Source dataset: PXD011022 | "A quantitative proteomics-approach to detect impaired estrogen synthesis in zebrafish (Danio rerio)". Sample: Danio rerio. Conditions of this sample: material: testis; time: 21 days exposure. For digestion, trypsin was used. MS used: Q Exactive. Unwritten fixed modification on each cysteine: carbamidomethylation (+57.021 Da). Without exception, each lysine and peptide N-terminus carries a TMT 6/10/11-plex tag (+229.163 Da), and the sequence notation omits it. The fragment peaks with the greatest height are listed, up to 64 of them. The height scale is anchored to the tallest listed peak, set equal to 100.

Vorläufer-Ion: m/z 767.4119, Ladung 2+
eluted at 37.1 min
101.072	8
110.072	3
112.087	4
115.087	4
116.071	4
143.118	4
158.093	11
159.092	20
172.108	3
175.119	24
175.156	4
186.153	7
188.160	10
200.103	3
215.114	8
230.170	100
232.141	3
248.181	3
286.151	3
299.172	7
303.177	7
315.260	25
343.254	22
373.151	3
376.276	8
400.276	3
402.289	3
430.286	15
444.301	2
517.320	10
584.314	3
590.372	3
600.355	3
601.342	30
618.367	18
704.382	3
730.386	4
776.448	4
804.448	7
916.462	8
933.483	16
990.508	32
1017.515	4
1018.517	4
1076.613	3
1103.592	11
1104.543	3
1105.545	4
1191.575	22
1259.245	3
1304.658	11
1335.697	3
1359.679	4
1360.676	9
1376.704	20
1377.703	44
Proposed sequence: LSSTWEGIQAGR (almost certain, 99%)
Theoretical neutral mass: 1532.8150 Da
Mass error: -3.7 ppm
Share of listed intensity explained: 75%
Organism: Danio rerio
Fragment annotation: 101.072 imm. Q, 112.087 imm. R-NH3, 158.093 y1-NH3, 159.092 imm. W, 172.108 internal-QA-CO, 175.119 y1, 200.103 internal-QA, 215.114 y2-NH3, 230.170 whole tag, 232.141 y2, 286.151 y3-NH3, 299.172 internal-GIQ, 303.177 y3, 315.260 a1, 343.254 b1, 373.151 internal-WEG, 402.289 a2, 430.286 b2, 517.320 b3, 584.314 y6-NH3, 590.372 a4, 600.355 b4-H2O, 601.342 y6, 618.367 b4, 730.386 y7, 776.448 a5, 804.448 b5, 916.462 y8, 933.483 b6, 990.508 b7, 1017.515 y9, 1018.517 y9 13C, 1103.592 b8, 1104.543 y10, 1105.545 y10 13C, 1191.575 y11